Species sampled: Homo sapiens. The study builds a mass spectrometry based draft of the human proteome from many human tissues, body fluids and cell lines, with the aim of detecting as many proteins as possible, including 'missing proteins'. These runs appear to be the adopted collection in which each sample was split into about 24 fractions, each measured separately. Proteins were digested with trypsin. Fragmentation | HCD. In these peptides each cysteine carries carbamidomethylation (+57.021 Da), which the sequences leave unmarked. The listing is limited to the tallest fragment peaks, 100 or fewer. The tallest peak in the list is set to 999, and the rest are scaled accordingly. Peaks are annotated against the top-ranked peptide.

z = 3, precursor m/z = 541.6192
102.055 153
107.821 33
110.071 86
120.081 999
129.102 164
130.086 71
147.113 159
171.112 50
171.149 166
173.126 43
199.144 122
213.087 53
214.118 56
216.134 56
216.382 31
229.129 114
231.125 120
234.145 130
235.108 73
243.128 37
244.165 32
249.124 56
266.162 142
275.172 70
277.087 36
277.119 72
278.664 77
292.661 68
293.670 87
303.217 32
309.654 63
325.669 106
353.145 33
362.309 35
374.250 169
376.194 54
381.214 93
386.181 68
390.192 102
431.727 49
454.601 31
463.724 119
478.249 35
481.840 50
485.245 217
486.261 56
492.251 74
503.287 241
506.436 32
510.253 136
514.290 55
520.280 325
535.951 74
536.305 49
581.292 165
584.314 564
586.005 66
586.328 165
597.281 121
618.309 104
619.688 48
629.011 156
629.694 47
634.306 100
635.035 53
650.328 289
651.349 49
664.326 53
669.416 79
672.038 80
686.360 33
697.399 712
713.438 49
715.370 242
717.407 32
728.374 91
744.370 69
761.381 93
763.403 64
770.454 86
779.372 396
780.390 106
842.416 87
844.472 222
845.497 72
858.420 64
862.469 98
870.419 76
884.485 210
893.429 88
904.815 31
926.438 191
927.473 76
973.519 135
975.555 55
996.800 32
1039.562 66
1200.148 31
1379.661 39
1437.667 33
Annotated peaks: 120.081 Imm-F | 697.399 b6 | 584.314 b5 | 779.372 y6 | 520.280 p-64^3 | 650.328 y5 | 715.370 y6-64 | 503.287 y4 | 844.472 b7 | 485.245 b4 | 926.438 y7 | 374.250 y3 | 171.149 internal-VV-28 | 586.328 y5-64 | 129.102 y1-18 | 147.113 y1 | 102.055 Imm-E | 973.519 b8 | 199.144 internal-VV | 463.724 y7^2 | 325.669 y5^2 | 390.192 y6^2 | 293.670 y5-64^2 | 277.119 internal-FE | 130.086 y1-17 | 292.661 b5^2 | 386.181 b3 | 249.124 internal-FE-28 | 486.261 y4-17 | 431.727 y7-64^2 | 243.128 b4^2 | 277.087 internal-EM(ox) | 478.249 b8-18^2 | 303.217 y2
Putative IDs:
1. DNRVVLFEM(ox)EARK 99%
Mass error: +6.9 ppm
Protein match: Copine-3 (CPNE3, O75131)
Position in protein: 137-149
Precursor neutral mass: 1621.836 Da
Stretches of unproven order: D1-R3